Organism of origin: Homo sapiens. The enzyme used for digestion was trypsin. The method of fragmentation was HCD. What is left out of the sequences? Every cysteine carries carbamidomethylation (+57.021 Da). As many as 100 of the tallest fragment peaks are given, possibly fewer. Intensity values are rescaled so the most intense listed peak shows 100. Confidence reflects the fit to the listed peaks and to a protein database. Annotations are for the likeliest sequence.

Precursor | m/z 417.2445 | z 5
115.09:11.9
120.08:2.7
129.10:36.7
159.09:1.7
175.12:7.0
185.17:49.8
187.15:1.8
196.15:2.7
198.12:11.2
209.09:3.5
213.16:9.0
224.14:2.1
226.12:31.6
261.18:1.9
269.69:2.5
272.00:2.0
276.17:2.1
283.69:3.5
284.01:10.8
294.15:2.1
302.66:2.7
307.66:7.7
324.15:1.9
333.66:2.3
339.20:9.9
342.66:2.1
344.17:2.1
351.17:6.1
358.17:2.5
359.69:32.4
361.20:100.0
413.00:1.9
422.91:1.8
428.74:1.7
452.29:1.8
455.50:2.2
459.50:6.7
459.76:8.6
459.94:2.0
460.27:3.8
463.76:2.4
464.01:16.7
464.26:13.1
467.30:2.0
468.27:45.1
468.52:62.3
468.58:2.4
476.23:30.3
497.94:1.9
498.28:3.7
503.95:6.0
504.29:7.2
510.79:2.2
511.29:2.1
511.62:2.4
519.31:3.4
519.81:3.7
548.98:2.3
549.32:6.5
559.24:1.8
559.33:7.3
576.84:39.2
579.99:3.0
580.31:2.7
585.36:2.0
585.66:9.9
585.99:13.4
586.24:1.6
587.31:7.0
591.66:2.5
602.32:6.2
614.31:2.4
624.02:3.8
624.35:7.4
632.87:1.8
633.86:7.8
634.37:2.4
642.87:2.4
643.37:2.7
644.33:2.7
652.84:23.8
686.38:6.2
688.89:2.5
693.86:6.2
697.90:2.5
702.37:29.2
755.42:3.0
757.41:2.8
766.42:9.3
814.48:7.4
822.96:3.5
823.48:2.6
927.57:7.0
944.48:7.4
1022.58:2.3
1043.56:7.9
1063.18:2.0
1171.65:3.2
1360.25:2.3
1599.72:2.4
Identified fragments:
- y1+, 175.12
- y2+, 361.20
- y3+, 476.23
- y4++, 302.66
- y5++, 359.69
- y9++, 602.32
- y10++, 652.84
- y11++, 702.37
- y11+++, 468.58
- y12++, 766.42
- y12+++, 511.29
- y13++, 822.96
- y13+++, 548.98
- y14+++, 591.66
- y15+++, 624.02
- b2+, 213.16
- y2-NH3+, 344.17
- y4-NH3++, 294.15
- y5-NH3++, 351.17
- y10-NH3++, 644.33
- y11-NH3++, 693.86
- y12-H2O++, 757.41
- a2+, 185.17
- int. LPQ, 339.20
- int. LPQL, 452.29
- int. PQLK, 467.30
- imm W, 159.09
- y12+++ M+1, 511.62
- y15+++ M+1, 624.35
Best match: VLPQLKVTIRTDNKDWR
How sure: confident, 99%
Molecular formula: C93H156N28O26
Calculated monoisotopic mass: 2081.1746 Da
Error: +5.5 ppm
Cleavages seen: 12 of 16
Source protein: Intraflagellar transport protein 57 homolog (IFT57, Q9NWB7)
Residues: 246-262
Protein's organism: Homo sapiens
Stretches of unproven order: V1-L2, I9-D12